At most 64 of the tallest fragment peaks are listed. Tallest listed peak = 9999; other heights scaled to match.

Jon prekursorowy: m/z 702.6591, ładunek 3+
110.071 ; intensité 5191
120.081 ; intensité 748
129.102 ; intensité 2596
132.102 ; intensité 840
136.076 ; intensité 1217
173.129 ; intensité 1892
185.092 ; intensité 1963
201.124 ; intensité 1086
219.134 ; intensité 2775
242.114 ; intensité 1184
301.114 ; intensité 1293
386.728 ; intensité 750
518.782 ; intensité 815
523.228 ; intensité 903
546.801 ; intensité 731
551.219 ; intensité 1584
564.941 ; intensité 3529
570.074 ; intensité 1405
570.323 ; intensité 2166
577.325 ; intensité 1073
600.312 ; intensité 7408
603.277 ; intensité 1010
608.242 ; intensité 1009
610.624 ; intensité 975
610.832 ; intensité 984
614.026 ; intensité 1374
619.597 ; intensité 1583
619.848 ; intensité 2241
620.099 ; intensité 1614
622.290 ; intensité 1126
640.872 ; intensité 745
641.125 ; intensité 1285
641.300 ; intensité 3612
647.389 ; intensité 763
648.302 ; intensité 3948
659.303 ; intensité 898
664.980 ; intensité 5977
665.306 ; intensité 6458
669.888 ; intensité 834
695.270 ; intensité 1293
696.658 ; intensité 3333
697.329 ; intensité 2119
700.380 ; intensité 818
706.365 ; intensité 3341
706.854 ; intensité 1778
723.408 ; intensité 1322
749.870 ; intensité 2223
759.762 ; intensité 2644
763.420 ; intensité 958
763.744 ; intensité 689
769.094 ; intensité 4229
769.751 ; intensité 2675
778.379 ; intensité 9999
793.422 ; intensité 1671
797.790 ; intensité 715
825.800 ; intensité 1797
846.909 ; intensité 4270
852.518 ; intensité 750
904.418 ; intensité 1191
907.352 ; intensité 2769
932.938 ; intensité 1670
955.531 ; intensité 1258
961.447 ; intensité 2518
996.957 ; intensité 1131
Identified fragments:
| m/z | ion |
|---|---|
| 793.422 | y7 |
| 600.312 | y10^2 |
| 749.870 | y13^2 |
| 778.379 | y14^2 |
| 846.909 | y15^2 |
| 904.418 | y16^2 |
| 932.938 | y17^2 |
| 622.290 | y17^3 |
| 961.447 | y18^2 |
| 641.300 | y18^3 |
| 996.957 | y19^2 |
| 664.980 | y19^3 |
| 185.092 | b2 |
| 242.114 | b3 |
| 551.219 | b6 |
| 608.242 | b7 |
| 695.270 | b8 |
| 907.352 | b10 |
| 523.228 | a6 |
| 696.658 | parent-H2O^3 |
| 301.114 | int(AGGD) |
| 110.071 | imm H |
| 136.076 | imm Y |
Peptide matches:
- (ac)-AAGGDHGSPDSYRSPLASRY 0.99
Theoretical neutral mass: 2104.9562 Da | Precursor error: -0.4 ppm | From protein: Adenylosuccinate lyase (ADSL, P30566) | Residues: 2-21 | Neutral mass: 2104.955 Da

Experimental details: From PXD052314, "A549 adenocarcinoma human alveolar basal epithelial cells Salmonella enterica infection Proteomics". The study's record names Escherichia coli and Homo sapiens. No protease was added before measurement. Instrument: Orbitrap Exploris 480; fragmentation: HCD.